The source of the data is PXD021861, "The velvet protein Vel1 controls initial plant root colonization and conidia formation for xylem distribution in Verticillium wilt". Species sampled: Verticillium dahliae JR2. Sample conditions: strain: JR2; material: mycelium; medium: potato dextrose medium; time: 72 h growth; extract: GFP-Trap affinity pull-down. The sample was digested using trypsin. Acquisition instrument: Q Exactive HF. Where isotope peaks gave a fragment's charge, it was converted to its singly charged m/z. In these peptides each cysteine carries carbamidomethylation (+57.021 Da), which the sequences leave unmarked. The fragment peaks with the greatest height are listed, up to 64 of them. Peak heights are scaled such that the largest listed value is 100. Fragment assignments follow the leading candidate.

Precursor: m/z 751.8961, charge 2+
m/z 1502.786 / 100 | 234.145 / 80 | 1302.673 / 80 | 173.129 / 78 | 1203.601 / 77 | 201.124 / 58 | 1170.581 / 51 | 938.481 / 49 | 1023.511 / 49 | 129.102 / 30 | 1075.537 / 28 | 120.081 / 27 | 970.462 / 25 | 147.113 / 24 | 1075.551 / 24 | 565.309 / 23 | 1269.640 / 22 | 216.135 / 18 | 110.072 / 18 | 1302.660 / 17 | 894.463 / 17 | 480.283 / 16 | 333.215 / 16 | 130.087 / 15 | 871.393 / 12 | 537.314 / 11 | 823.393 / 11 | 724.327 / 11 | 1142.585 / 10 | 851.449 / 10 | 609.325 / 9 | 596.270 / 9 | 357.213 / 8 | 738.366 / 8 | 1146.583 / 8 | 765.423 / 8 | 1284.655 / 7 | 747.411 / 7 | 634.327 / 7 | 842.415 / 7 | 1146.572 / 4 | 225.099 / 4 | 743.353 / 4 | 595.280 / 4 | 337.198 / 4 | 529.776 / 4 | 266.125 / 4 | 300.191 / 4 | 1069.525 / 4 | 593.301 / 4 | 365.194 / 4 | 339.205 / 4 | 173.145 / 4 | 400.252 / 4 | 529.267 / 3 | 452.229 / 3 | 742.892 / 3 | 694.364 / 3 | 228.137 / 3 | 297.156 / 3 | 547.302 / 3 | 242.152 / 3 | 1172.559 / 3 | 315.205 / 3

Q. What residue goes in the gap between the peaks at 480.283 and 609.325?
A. The gap equals 129.042 and corresponds to glutamate (E), which has a residue mass of 129.043.

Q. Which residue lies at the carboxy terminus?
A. It is lysine (K).

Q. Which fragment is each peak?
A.
110.072,Imm-H
120.081,Imm-F
129.102,y1-H2O
130.087,y1-NH3
147.113,y1
173.129,a2
201.124,b2
216.135,y2-H2O
225.099,internal HS
234.145,y2
266.125,internal GAH
300.191,b3
315.205,y3-H2O
333.215,y3
339.205,b4-H2O
357.213,b4
365.194,internal VGAH
480.283,y4
529.267,y9-H2O²⁺
537.314,a6
547.302,b6-H2O
565.309,b6
593.301,y11-H2O²⁺
609.325,y5
634.327,b7-H2O
738.366,y6
742.892,precursor-H2O²⁺
747.411,b8-H2O
765.423,b8
851.449,y7
894.463,b9
938.481,y8
1023.511,b10
1075.537,y9
1142.585,a11
1146.583,y10
1170.581,b11
1203.601,y11
1269.640,b12
1284.655,y12-H2O
1302.673,y12
1502.786,precursor

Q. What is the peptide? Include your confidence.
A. SIVGAHSIEEFVSK
Match confidence: firm, 99%

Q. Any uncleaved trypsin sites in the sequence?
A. No.

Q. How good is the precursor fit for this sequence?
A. Computed m/z 751.8961, giving 0.0 ppm error.

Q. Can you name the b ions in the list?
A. b2, b3, b4, b6, b8, b9, b10, b11 and b12.